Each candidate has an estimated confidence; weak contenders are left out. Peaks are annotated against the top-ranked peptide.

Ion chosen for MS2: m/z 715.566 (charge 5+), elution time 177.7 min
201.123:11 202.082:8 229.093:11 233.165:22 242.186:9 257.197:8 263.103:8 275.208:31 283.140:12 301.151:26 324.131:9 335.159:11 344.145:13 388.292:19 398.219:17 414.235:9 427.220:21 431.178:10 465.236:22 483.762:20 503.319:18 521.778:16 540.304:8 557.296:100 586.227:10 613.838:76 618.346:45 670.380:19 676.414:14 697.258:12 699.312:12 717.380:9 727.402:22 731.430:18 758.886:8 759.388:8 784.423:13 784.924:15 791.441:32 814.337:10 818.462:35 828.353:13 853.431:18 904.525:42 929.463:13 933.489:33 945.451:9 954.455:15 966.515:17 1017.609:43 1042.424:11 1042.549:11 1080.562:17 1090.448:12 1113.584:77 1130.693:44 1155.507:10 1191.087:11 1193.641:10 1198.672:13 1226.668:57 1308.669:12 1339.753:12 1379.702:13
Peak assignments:
y2 275.21
y3 388.29
y4 503.32
y5 618.35
y6 731.43
y7 818.46
y8 933.49
y9 1080.56
y10 1193.64
y11 1308.67
y12 1379.70
y13^2+ 758.89
y16^2+ 954.46
b3 398.22
b5 717.38
b7 929.46
b7^2+ 465.24
b8 1042.55
b8^2+ 521.78
b9 1113.58
b9^2+ 557.30
b10 1226.67
b10^2+ 613.84
b11 1339.75
b11^2+ 670.38
b12^2+ 727.40
b13^2+ 784.42
b20^2+ 1191.09
y2-H2O 257.20
y16-H2O^2+ 945.45
a2 233.17
a10 1198.67
int SL 201.12
int NN 229.09
int IK 242.19
int FD 263.10
int DHA 324.13
int LDD 344.15
int DSLD 431.18
y13^2+ 13C 759.39
b13^2+ 13C 784.92
Likeliest peptide: FLHYRPDIAIINNVEFDHADIFDSLDDIKK
Reliability: 0.99
Share of listed intensity explained: 68%
Bond coverage: 22 of 29
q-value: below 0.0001
Protein match: UDP-N-acetylmuramate:L-alanyl-gamma-D-glutamyl-meso-diaminopimelate ligase (mpl, Q8KCE3)
Residues: 178-207
Organism: Chlorobaculum tepidum

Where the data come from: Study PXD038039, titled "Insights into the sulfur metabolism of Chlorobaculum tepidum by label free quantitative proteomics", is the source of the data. The sample was prepared from Chlorobaculum tepidum TLS. Sample details: material: whole cell lysate; time: 20 hours post incubation. Digestion was done with trypsin. Fragment ions were generated by HCD.